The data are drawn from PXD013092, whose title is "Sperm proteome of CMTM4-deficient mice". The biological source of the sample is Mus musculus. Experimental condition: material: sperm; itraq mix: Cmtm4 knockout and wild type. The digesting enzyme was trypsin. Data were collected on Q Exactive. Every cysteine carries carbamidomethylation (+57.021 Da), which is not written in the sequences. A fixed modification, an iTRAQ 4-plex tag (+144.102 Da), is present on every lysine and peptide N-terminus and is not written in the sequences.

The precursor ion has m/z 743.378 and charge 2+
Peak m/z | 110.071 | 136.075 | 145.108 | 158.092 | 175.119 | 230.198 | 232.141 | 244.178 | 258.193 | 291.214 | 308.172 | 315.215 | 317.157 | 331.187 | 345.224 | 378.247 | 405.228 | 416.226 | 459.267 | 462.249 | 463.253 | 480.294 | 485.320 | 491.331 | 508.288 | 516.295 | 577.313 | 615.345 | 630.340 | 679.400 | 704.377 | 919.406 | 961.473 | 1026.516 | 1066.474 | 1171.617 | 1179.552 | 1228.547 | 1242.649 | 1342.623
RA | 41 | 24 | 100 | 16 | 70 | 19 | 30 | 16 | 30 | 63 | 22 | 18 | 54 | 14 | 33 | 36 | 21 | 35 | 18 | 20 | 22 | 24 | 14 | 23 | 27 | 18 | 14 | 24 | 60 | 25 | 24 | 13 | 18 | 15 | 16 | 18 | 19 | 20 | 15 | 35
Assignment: WEYENELSK [0.99]
Mods: only the fixed ones | Elemental formula: C62[13C]6H100N14[15N]2O21 | From protein: Desmoplakin (Dsp, E9Q557) | Residues: 1354-1362 | Neutral mass: 1484.741 Da | Order taken from the database: Y3-E6
Marked peaks:
- 291.214: y1
- 378.247: y2
- 491.331: y3
- 1026.516: y7
- 331.187: b1
- 136.075: Imm-Y
- 145.108: intact tag